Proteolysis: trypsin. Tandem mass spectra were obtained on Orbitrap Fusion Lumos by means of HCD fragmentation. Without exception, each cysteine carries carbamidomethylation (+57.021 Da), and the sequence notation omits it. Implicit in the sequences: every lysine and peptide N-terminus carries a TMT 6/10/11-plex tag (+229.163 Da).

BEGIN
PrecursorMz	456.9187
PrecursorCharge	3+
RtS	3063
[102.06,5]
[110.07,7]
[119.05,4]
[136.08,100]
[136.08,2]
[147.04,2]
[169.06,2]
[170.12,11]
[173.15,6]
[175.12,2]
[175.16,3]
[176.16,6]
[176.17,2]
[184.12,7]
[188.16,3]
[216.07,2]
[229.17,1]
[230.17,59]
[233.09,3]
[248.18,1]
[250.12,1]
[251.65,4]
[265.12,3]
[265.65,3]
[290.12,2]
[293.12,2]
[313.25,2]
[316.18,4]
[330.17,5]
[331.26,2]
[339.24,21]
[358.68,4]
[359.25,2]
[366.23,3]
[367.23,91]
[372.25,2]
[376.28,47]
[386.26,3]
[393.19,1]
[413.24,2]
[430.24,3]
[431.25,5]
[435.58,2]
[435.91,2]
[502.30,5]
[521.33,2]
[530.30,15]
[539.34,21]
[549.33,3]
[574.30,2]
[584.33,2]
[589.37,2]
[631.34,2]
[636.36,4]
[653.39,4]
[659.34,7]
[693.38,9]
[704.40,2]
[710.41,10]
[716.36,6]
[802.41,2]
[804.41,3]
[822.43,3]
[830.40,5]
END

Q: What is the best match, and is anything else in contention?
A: HYEGNYK
How sure: 0.99

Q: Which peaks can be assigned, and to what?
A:
- 376.28: y1+
- 539.34: y2+
- 653.39: y3+
- 710.41: y4+
- 367.23: b1+
- 184.12: b1++
- 530.30: b2+
- 265.65: b2++
- 659.34: b3+
- 330.17: b3++
- 716.36: b4+
- 358.68: b4++
- 830.40: b5+
- 359.25: y1-NH3+
- 521.33: y2-H2O+
- 636.36: y3-NH3+
- 693.38: y4-NH3+
- 822.43: y5-NH3+
- 339.24: a1+
- 502.30: a2+
- 631.34: a3+
- 802.41: a5+
- 265.12: YE-CO internal
- 293.12: YE internal
- 102.06: imm. E
- 110.07: imm. H
- 136.08: imm. Y
- 230.17: cleaved tag